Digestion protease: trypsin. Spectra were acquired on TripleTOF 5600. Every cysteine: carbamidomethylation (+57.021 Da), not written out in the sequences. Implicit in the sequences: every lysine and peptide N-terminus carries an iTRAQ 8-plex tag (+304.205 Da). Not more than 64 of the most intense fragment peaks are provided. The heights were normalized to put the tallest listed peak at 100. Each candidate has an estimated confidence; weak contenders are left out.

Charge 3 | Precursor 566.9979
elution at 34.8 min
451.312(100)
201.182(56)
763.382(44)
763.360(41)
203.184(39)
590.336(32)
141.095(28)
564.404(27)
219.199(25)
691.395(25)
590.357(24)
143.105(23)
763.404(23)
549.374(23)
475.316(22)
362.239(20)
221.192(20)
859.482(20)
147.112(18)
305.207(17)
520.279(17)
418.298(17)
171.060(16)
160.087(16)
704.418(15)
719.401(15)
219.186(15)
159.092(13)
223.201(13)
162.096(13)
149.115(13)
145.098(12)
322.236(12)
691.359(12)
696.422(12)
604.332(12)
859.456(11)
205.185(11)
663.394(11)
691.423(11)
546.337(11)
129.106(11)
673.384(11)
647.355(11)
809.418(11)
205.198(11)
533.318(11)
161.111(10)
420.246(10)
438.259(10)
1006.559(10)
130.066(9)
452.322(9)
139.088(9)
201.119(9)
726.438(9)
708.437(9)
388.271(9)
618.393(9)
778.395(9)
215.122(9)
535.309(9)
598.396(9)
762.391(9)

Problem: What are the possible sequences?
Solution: GLDTPAFELK
Confidence: 99%
Other candidates: none close

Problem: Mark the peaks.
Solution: 451.312 y1 | 564.404 y2 | 362.239 b1 | 475.316 b2 | 590.336 b3 | 691.395 b4 | 859.482 b6 | 1006.559 b7 | 604.332 y8-NH3^2+ | 673.384 b4-H2O | 663.394 a4